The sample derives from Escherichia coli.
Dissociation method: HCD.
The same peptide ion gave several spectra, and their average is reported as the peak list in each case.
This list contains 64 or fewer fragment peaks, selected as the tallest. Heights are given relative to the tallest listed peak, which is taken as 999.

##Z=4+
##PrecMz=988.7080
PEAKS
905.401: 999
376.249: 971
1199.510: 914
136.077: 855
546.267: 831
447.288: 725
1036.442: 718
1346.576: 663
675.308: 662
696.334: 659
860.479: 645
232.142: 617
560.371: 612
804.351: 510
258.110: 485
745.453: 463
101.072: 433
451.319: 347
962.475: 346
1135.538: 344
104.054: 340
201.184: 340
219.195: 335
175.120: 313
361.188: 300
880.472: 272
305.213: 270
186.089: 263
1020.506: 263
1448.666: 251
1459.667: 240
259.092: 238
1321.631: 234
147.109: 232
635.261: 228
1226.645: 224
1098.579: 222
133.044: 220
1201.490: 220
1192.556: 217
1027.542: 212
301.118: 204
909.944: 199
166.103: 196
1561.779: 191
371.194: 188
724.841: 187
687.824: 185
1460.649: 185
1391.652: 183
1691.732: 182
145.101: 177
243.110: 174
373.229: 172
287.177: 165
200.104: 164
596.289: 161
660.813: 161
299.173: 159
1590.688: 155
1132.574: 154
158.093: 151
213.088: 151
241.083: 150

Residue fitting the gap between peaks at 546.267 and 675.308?
Delta = 129.041; match: glutamate (E) (residue mass 129.043).

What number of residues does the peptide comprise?
It contains 34 residues.

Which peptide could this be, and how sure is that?
(itraq8)-AALNADC(cam)DGQAGLQELAGNATM(ox)LFYMTEEGQEGR - 99%

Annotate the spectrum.
101.072 Imm-Q | 104.054 Imm-M | 133.044 Imm-C(cam) | 136.077 Imm-Y | 158.093 y1-NH3 | 175.120 y1 | 186.089 internal NA | 200.104 internal QA | 232.142 y2 | 241.083 internal EE-H2O | 243.110 internal AGN | 258.110 internal QE | 259.092 internal EE | 299.173 internal ALN | 301.118 internal NAD | 305.213 intact tag | 361.188 y3 | 371.194 internal LQE | 376.249 b1 | 447.288 b2 | 546.267 y5 | 560.371 b3 | 675.308 y6 | 745.453 b5 | 804.351 y7 | 860.479 b6 | 905.401 y8 | 1020.506 b7 | 1036.442 y9 | 1135.538 b8 | 1192.556 b9 | 1199.510 y10 | 1346.576 y11 | 1391.652 b11 | 1448.666 b12 | 1459.667 y12 | 1460.649 y12 13C | 1561.779 b13